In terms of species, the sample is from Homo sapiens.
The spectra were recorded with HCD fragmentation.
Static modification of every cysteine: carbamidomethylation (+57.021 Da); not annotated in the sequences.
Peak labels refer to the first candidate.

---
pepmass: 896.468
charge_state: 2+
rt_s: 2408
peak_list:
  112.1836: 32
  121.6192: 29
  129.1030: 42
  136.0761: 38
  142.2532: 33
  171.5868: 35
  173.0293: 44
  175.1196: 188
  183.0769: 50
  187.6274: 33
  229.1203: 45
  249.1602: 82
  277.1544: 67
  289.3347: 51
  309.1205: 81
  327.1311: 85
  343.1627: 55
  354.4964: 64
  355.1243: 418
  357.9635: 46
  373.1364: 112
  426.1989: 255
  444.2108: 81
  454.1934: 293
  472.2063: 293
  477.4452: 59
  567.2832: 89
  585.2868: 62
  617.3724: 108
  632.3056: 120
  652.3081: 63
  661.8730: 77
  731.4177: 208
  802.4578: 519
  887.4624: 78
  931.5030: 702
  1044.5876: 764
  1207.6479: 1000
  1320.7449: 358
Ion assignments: 175.1196 y(1), 617.3724 y(6), 731.4177 y(7), 802.4578 y(8), 931.5030 y(9), 1044.5876 y(10), 1207.6479 y(11), 1320.7449 y(12), 373.1364 b(4), 472.2063 b(5), 585.2868 b(6), 183.0769 b(2)-H2O, 355.1243 b(4)-H2O, 454.1934 b(5)-H2O, 567.2832 b(6)-H2O, 444.2108 a(5), 887.4624 prec-H2O^2, 249.1602 int. IY-CO, 277.1544 int. IY, 343.1627 int. AGDV, 136.0761 immonium Y
ID: EAGDVIYIEANSGAVKR
Confidence: 99%
Modified residues: none
Elemental formula: C77H126N22O27
Share of listed intensity explained: 82%
Bond coverage: 9 of 16
Protein match: RuvB-like 1 (RUVBL1, Q9Y265)
Residues: 186-202
Neutral mass: 1790.921 Da